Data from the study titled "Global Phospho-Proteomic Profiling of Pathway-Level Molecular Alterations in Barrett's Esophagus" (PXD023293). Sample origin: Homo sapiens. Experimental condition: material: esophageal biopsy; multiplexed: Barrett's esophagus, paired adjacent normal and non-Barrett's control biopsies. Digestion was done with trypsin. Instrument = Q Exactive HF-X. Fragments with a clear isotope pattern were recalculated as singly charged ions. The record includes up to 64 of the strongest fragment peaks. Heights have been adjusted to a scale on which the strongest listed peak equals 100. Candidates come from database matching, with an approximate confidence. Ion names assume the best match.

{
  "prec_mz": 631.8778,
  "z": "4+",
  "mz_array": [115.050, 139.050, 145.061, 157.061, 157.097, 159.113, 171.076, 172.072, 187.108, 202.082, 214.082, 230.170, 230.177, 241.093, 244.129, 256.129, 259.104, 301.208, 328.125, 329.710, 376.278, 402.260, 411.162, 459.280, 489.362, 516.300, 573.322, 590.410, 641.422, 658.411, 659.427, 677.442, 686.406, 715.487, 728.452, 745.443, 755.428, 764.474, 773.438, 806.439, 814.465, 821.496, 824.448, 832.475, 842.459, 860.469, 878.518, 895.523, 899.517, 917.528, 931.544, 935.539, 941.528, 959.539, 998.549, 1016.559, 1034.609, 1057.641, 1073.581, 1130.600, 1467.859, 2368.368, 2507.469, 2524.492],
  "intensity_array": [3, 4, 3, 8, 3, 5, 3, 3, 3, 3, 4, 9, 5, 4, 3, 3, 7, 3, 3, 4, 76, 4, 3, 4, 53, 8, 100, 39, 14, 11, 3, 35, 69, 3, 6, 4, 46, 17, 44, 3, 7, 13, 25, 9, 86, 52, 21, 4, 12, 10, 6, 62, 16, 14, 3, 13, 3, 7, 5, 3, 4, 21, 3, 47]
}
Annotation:
m/z 376.278: y1
m/z 2524.492: parent
m/z 230.170: intact tag
m/z 1057.641: b5
m/z 1467.859: y9
m/z 715.487: b2
Ranked matches:
* [TMT6plex]-K[TMT6plex]QINDYVEK[TMT6plex]GTQGK[TMT6plex]: low